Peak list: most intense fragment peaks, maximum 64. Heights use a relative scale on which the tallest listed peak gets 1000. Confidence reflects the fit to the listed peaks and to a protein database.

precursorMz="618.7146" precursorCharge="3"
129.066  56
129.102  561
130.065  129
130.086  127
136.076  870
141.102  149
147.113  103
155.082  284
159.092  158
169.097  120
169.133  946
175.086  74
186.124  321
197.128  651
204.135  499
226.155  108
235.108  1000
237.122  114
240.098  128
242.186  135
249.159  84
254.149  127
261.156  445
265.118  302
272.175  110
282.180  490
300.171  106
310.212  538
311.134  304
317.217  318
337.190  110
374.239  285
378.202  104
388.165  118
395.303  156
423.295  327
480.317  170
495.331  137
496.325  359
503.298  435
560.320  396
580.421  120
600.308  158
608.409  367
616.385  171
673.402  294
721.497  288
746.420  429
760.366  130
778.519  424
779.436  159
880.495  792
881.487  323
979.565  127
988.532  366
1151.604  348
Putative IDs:
- [+57.0215]-IKPVLLGPVTYLWLGK: 40%
- IK[+57.0215]PVLLGPVTYLWLGK: 15%
- something else: 45%
The peaks do not settle the modification site.
Peak identities for the leading candidate: y1 = 147.113, y2 = 204.135, y3 = 317.217, y4 = 503.298, y5 = 616.385, y6 = 779.436, y7 = 880.495, y8 = 979.565, b4 = 495.331, b5 = 608.409, b6 = 721.497, b7 = 778.519, y1-H2O = 129.102, y1-NH3 = 130.086, y2-H2O = 186.124, b2-NH3 = 282.180, b2-H2O^2 = 141.102, a5 = 580.421, int. GPV = 254.149, int. PVL = 310.212, int. TYL = 378.202, int. PVLL = 423.295, int. PVLLG = 480.317, immonium Y = 136.076, immonium W = 159.092

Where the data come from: Proteolysis was carried out with trypsin. Acquisition: HCD on Q Exactive HF.